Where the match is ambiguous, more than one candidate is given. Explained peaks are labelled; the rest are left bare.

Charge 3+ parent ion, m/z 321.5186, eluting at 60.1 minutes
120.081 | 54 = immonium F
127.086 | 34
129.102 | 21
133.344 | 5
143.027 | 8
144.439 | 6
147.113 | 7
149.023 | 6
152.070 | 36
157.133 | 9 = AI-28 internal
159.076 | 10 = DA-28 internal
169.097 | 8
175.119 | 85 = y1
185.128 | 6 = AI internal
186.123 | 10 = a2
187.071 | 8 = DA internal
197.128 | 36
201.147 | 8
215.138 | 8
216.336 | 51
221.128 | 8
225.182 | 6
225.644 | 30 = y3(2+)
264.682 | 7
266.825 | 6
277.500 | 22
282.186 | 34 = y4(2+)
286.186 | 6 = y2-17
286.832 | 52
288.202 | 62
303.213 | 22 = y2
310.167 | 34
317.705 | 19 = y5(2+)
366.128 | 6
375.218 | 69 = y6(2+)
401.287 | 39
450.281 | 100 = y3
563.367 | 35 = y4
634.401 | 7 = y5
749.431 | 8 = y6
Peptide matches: {"NVDAIFKR": "99%"}
Chemical formula: C43H71N13O12
Calculated monoisotopic mass: 961.5345 Da
Bond coverage: 6 of 7
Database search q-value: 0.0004
Precursor neutral mass: 961.534 Da
Order not shown by the fragments: N1-V2

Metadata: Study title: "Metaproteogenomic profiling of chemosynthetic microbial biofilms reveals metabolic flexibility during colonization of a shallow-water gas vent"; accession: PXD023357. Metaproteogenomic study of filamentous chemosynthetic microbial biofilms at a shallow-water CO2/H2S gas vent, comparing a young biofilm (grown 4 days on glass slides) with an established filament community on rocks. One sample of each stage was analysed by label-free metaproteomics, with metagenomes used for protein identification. Conditions of this sample: organism: microbial mat metagenome (Epsilon- and Gammaproteobacteria); material: filamentous microbial biofilm; setting: shallow-water marine gas vent, about 3 m depth; extract: total protein, Laemmli buffer and urea, in-gel trypsin digest; method: label-free nanoLC-MS/MS, C18, Q Exactive HF, data-dependent acquisition. enzyme=trypsin.